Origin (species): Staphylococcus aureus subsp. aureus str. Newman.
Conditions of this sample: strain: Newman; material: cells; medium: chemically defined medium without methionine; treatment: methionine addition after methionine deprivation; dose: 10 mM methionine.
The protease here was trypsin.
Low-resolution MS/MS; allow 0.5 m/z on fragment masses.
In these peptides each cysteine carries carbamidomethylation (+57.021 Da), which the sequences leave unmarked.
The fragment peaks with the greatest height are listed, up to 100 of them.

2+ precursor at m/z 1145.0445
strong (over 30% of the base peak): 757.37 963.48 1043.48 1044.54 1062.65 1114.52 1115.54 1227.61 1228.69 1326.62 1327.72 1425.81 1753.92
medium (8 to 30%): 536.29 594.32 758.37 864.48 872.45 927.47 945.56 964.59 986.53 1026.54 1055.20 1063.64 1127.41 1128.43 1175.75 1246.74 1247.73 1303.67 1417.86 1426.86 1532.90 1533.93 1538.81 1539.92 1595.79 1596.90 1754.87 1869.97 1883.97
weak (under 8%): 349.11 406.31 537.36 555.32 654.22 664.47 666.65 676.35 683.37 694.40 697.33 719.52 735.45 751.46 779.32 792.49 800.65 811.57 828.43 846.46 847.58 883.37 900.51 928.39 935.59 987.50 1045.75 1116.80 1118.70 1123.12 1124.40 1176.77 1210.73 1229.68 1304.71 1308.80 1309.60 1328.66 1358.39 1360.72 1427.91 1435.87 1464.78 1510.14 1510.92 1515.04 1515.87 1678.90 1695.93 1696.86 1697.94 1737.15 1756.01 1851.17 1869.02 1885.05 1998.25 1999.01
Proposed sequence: YKEDGTGLVVLAGNDYGMGSSR (confidence 99%)
Modified residues: none
Calculated mass: 2288.0743 Da
Protein: Aconitate hydratase A (acnA, P63433)
Position in protein: 766-787
Species: Staphylococcus aureus
Precursor neutral mass: 2288.074 Da
Fragment annotation: y3 349.11; y4 406.31; y6 594.32; y7 757.37; y8 872.45; y9 986.53; y10 1043.48; y11 1114.52; y12 1227.61; y13 1326.62; y14 1425.81; y15 1538.81; y16 1595.79; y18 1753.92; y19 1869.02; b4 536.29; b6 694.40; b7 751.46; b8 864.48; b9 963.48; b10 1062.65; b11 1175.75; b12 1246.74; b13 1303.67; b14 1417.86; b15 1532.90; b16 1695.93; b18 1883.97; y10-NH3 1026.54; y13-H2O 1308.80; b6-H2O 676.35; b8-H2O 846.46; b9-H2O 945.56; a9 935.59; y7 13C 758.37; b9 13C 964.59; y9 13C 987.50; y10 13C 1044.54; b10 13C 1063.64; y11 13C 1115.54; b11 13C 1176.77; y12 13C 1228.69; b12 13C 1247.73; b13 13C 1304.71; y13 13C 1327.72; y14 13C 1426.86; b15 13C 1533.93; y15 13C 1539.92; y16 13C 1596.90; y18 13C 1754.87; b18 13C 1885.05